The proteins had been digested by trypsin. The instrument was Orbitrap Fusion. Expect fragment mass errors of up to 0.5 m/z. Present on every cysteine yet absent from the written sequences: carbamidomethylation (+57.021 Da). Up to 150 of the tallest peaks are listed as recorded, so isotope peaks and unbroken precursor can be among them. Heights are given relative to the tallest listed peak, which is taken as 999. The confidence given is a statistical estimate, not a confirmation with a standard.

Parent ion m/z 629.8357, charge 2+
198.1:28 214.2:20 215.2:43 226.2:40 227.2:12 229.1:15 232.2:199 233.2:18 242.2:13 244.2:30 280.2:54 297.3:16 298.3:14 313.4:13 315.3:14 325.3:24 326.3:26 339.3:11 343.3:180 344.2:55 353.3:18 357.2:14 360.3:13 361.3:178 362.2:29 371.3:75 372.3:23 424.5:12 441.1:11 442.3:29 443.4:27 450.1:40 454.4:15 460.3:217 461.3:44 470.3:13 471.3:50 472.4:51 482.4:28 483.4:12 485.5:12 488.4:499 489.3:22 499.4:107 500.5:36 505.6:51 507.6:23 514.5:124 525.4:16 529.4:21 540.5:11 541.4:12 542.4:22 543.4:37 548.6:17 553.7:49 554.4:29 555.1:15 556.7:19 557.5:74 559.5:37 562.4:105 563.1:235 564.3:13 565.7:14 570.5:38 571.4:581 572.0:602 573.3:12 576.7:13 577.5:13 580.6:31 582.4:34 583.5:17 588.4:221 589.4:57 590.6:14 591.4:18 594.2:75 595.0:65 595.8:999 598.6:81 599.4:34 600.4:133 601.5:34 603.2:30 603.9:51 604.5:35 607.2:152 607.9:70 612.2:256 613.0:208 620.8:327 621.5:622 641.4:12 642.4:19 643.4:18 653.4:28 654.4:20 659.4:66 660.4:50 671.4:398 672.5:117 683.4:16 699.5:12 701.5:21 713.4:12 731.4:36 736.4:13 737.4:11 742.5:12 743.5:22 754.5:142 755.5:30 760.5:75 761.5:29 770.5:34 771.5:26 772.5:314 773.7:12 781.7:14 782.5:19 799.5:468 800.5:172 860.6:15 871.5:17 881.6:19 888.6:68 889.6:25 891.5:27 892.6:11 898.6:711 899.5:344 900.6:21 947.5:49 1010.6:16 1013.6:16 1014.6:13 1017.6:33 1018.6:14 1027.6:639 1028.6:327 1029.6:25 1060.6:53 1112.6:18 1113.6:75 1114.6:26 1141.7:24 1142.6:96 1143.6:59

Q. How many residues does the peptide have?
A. Residues: 11.

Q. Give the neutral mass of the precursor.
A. It is 1257.657 Da, since (m/z − 1.00728) × 2 gives that value.

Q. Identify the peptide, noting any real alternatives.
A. KLEQTAQVENV (firm, 99%)

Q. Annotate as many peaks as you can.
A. 232.2 y2 | 361.3 y3 | 460.3 y4 | 588.4 y5 | 659.4 y6 | 760.5 y7 | 888.6 y8 | 1017.6 y9 | 371.3 b3 | 499.4 b4 | 600.4 b5 | 671.4 b6 | 799.5 b7 | 898.6 b8 | 1027.6 b9 | 514.5 b9(2+) | 1141.7 b10 | 215.2 y2-NH3 | 442.3 y4-H2O | 743.5 y7-NH3 | 482.4 b4-NH3 | 582.4 b5-H2O | 653.4 b6-H2O | 471.3 a4 | 343.3 a3 or y3-H2O | 571.4 b10(2+) or y5-NH3 | 620.8 prec-H2O(2+) | 362.2 y3+i | 372.3 b3+i | 461.3 y4+i | 483.4 b4-NH3+i | 500.5 b4+i | 589.4 y5+i | 601.5 b5+i | 672.5 b6+i | 761.5 y7+i | 800.5 b7+i | 889.6 y8+i | 899.5 b8+i | 1018.6 y9+i | 1028.6 b9+i